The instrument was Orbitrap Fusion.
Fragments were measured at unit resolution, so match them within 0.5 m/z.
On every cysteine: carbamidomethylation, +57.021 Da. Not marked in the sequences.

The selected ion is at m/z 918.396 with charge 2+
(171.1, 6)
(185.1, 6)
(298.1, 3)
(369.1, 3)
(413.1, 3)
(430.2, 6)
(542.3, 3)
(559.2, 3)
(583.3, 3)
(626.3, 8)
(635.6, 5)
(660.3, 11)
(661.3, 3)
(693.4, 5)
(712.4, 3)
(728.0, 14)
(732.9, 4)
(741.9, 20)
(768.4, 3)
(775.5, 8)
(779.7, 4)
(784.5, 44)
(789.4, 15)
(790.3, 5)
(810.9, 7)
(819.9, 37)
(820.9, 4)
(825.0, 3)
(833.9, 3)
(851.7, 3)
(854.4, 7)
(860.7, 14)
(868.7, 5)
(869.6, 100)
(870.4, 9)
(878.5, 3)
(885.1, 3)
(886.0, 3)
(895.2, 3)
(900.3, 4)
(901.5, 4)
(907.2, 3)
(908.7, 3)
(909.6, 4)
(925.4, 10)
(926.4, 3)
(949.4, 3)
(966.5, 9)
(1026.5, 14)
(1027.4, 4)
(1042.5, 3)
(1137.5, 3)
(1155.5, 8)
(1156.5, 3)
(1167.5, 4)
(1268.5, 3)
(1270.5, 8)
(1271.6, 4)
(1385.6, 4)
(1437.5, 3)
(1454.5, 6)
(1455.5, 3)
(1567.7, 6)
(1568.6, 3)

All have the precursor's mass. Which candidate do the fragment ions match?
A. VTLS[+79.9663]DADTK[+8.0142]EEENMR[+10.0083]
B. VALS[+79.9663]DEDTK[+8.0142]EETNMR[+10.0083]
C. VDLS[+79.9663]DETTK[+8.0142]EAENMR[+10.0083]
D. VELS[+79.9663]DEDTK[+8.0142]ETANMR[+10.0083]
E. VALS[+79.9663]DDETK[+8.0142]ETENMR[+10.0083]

E, that is, VALS[+79.9663]DDETK[+8.0142]ETENMR[+10.0083]. b and y ions matched to peaks: 4 for A, 12 for B, 6 for C, 4 for D and 14 for E.

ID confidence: 99%
Marked peaks: y1 at 185.1, y3 at 430.2, y4 at 559.2, y5 at 660.3, y6 at 789.4, y7 at 925.4, y8 at 1026.5, y9 at 1155.5, y10 at 1270.5, y11 at 1385.6, y11^2+ at 693.4, b2 at 171.1, y2-18 at 298.1, y3-17 at 413.1, y4-17 at 542.3, y9-18 at 1137.5, y12-98 at 1454.5, y12-98^2+ at 728.0, y13-98 at 1567.7, y13-98^2+ at 784.5, y14-98^2+ at 819.9, b6-98 at 583.3, b7-98 at 712.4, b9-98 at 949.4, precursor-98^2+ at 869.6, y5 13C at 661.3, y6 13C at 790.3, y7 13C at 926.4, y8 13C at 1027.4, y9 13C at 1156.5, y10 13C at 1271.6, y12-98 13C at 1455.5, y13-98 13C at 1568.6